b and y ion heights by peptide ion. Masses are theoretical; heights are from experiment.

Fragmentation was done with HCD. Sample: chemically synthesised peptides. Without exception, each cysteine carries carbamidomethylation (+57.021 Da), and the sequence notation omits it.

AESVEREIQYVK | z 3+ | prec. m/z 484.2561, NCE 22
```text
201.087;17 = b2
288.119;1 = b3
468.269;1 = y7++
532.790;4 = y8++
537.303;1 = y4
582.325;5 = y9++
625.841;100 = y10++
690.362;11 = y11++
```

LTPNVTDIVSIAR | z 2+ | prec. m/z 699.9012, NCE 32
```text
175.119;6 = y1
215.139;14 = b2
246.156;6 = y2
359.240;3 = y3
446.272;20 = y4
525.303;2 = b5
545.341;30 = y5
592.835;86 = y11++
643.359;7 = y12++
658.425;29 = y6
773.452;44 = y7
874.499;100 = y8
973.568;44 = y9
1087.611;31 = y10
1184.663;39 = y11
```

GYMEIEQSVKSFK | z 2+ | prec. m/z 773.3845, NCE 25
```text
147.113;18 = y1
221.092;26 = b2
294.181;14 = y2
352.133;27 = b3
381.213;37 = y3
481.175;47 = b4
509.308;25 = y4
533.301;10 = y9++
594.259;20 = b5
597.822;32 = y10++
608.377;15 = y5
663.342;100 = y11++
695.409;28 = y6
723.302;12 = b6
744.874;23 = y12++
823.467;36 = y7
851.360;6 = b7
952.510;93 = y8
1037.461;3 = b9
1065.594;58 = y9
1194.636;39 = y10
1252.588;6 = b11
1325.677;19 = y11
1399.656;16 = b12
```

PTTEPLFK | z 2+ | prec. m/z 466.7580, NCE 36
```text
147.113;25 = y1
199.108;15 = b2
294.181;68 = y2
300.155;4 = b3
407.265;9 = y3
429.198;22 = b4
504.318;100 = y4
526.251;8 = b5
633.361;5 = y5
639.335;3 = b6
734.408;17 = y6
835.456;27 = y7
```

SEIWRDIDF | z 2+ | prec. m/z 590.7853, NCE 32
```text
166.086;54 = y1
217.082;81 = b2
281.113;27 = y2
330.166;10 = b3
516.245;7 = b4
665.325;23 = y5
672.346;6 = b5
787.373;50 = b6
851.405;100 = y6
900.457;16 = b7
964.489;78 = y7
1015.484;47 = b8
```

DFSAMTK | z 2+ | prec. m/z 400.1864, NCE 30
```text
147.113;16 = y1
248.160;40 = y2
263.103;11 = b2
342.673;1 = y6++
379.201;21 = y3
450.238;21 = y4
537.270;100 = y5
684.339;9 = y6
```

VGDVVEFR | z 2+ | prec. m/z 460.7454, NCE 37
```text
157.097;26 = b2
175.119;39 = y1
272.124;71 = b3
322.187;81 = y2
325.187;5 = y5++
371.193;7 = b4
451.230;25 = y3
550.298;59 = y4
649.367;61 = y5
764.394;33 = y6
821.415;100 = y7
```

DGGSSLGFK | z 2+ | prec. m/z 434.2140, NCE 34
```text
147.113;53 = y1
173.056;74 = b2
230.077;22 = b3
294.181;36 = y2
317.109;3 = b4
319.679;2 = y6++
351.203;100 = y3
464.287;46 = y4
551.319;55 = y5
638.351;41 = y6
695.372;47 = y7
752.394;17 = y8
```

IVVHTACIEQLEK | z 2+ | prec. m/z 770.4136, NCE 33
```text
147.113;64 = y1
213.160;100 = b2
276.155;42 = y2
389.239;36 = y3
391.205;15 = b7++
449.287;29 = b4
517.298;18 = y4
550.335;21 = b5
576.298;9 = b10++
614.803;63 = y10++
621.372;9 = b6
646.341;18 = y5
664.337;55 = y11++
713.872;14 = y12++
759.425;17 = y6
781.403;39 = b7
894.487;26 = b8
919.455;22 = y7
990.492;49 = y8
1023.529;39 = b9
1091.540;70 = y9
1151.588;35 = b10
1228.599;42 = y10
1264.672;20 = b11
1393.714;10 = b12
```

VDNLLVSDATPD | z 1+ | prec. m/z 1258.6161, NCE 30
```text
215.103;3 = b2
231.098;43 = y2
329.146;65 = b3
332.145;11 = y3
442.230;91 = b4
555.314;100 = b5
654.382;25 = b6
741.414;6 = b7
856.441;7 = b8
927.478;13 = b9
1028.526;8 = b10
```

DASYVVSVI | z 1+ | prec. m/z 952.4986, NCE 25
```text
274.103;13 = b3
437.167;42 = b4
516.339;6 = y5
536.235;100 = b5
635.304;36 = b6
722.336;26 = b7
821.404;6 = b8
```